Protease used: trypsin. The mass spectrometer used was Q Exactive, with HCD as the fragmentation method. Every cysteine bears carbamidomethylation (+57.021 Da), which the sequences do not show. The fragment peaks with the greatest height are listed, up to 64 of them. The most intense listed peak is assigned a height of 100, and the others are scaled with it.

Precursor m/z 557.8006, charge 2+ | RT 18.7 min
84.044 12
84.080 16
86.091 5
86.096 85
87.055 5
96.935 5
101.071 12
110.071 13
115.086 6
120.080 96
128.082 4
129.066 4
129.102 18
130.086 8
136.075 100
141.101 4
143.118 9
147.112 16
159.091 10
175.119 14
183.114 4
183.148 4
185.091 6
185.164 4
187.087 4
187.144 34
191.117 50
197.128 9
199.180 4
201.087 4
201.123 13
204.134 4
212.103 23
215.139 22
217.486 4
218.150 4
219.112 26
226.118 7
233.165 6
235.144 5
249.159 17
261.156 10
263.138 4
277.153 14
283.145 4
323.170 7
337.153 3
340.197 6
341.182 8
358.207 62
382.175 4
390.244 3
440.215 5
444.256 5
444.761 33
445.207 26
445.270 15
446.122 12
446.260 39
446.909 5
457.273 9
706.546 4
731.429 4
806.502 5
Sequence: AFYLYVPNK
Posterior probability: 99%
Cleavages seen: 6 of 8 | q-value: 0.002 | Observed mass: 1113.587 Da | Order not fixed by the main ion series: A1-F2, L4-Y5
Identified fragments: [(136.075, "imm Y"), (120.080, "imm F"), (86.096, "imm L/I"), (358.207, "y(3)"), (191.117, "a(2)"), (219.112, "b(2)"), (212.103, "int(PN)"), (129.102, "y(1)-H2O"), (249.159, "int(YL-CO)"), (84.080, "imm K-NH3"), (147.112, "y(1)"), (277.153, "int(YL)"), (261.156, "y(2)"), (197.128, "int(VP)"), (457.273, "y(4)"), (341.182, "y(3)-NH3"), (130.086, "y(1)-NH3"), (340.197, "y(3)-H2O"), (440.215, "int(YLY)"), (235.144, "int(YV-CO)"), (87.055, "imm N"), (382.175, "b(3)"), (263.138, "int(YV)")]